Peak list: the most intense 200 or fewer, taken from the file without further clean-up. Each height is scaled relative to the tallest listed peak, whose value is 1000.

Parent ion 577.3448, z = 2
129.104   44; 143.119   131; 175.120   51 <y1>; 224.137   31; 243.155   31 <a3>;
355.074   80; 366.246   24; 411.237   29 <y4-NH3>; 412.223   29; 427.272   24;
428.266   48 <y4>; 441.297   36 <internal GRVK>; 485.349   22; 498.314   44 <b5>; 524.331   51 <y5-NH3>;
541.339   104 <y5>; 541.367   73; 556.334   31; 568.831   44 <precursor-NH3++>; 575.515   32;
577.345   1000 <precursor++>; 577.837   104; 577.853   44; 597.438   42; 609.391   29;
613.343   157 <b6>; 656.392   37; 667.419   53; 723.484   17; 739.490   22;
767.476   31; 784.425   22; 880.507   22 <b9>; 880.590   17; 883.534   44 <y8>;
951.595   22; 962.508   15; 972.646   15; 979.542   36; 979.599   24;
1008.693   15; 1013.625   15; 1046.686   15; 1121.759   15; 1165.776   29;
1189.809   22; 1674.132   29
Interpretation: GGRVKDLPGVR (firm, 99%)
Elemental formula: C49H88N18O14
Calculated mass: 1152.6727 Da
Error: +2.0 ppm
Explained intensity: 58%
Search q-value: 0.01
Order taken from the database: G1-R3, V4-K5, P8-G9

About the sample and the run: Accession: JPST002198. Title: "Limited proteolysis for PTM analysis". For digestion, trypsin was used. Acquired on TripleTOF 5600.